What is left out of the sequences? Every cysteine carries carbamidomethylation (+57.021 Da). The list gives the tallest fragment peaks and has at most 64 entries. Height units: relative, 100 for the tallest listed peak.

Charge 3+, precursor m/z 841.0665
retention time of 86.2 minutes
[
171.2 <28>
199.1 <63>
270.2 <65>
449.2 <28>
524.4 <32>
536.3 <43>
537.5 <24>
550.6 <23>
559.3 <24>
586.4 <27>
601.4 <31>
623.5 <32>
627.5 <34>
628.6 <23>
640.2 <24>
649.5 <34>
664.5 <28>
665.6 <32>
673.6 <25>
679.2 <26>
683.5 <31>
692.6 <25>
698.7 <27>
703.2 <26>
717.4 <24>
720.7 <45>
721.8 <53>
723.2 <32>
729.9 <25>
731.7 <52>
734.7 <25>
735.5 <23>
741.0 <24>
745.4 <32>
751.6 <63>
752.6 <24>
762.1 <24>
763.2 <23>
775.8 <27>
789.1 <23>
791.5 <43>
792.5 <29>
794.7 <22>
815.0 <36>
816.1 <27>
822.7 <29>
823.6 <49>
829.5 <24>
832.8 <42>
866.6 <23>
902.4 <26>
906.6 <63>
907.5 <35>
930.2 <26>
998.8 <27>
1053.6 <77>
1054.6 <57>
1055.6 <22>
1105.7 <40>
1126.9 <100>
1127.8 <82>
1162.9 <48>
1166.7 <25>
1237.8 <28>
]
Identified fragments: 449.2 (y4); 536.3 (y5 +S); 649.5 (y6 +L); 720.7 (y7 +A); 791.5 (y8 +A); 906.6 (y9 +D); 1053.6 (y10 +F); 1166.7 (y11 +L); 1237.8 (y12 +A); 741.0 (y14++ +GW); 1126.9 (y21++); 751.6 (y21+++); 199.1 (b2 +TP); 270.2 (b3 +A); 171.2 (a2); 907.5 (y9 iso1); 1054.6 (y10 iso1)
Match: TPAPCEGAEKGWALFDAALSACAK
Reliability: 99%
Also possible: -
Modifications: only the fixed ones; Molecular formula: C110H169N29O35S2; Matched intensity: 36%; Bonds covered: 12 of 23; Protein: Uncharacterized protein (TGME49_268830, S8F0X4); Taxon: Toxoplasma gondii; Order taken from the database: T1-P2, P4-K10, G11-W12, A21-K24

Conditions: The biological source of the sample is Toxoplasma gondii. The digest was prepared with trypsin. Source instrument: Orbitrap Eclipse. Fragment tolerance: 0.5 m/z.